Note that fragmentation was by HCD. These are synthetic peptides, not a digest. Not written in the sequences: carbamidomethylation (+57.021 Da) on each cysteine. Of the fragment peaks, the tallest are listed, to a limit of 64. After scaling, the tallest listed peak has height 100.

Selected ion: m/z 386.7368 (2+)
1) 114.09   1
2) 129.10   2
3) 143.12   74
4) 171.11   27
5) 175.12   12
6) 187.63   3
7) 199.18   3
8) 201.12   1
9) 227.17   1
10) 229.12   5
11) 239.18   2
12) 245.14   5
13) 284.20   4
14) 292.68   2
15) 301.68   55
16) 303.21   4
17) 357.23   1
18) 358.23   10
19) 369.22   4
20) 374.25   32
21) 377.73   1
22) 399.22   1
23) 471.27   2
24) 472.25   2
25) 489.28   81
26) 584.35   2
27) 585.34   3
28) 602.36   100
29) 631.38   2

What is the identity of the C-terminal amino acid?
That is arginine (R).

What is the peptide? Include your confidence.
GLLDAKR
Estimated probability: 99%

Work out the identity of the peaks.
{"143.12": "a2", "171.11": "b2", "175.12": "y1", "199.18": "LL-CO internal", "201.12": "LD-CO internal", "227.17": "LL internal", "229.12": "LD internal", "245.14": "y4++", "284.20": "b3", "292.68": "y5-H2O++", "301.68": "y5++", "303.21": "y2", "357.23": "y3-NH3", "358.23": "y6++", "374.25": "y3", "377.73": "precursor-H2O++", "399.22": "b4", "471.27": "y4-H2O", "472.25": "y4-NH3", "489.28": "y4", "584.35": "y5-H2O", "585.34": "y5-NH3", "602.36": "y5"}

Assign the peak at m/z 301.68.
The ion observed at m/z 301.68 is y5++. It represents the last 5 residues (LDAKR), charge 2+.

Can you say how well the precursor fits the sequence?
The mass error is -1.6 ppm, as the calculated m/z is 386.7374.

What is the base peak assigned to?
The peak at m/z 602.36 comes from y5, that is, the last 5 residues (LDAKR), charge 1+.

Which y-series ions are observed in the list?
y1, y2, y3, y4, y5 and y6.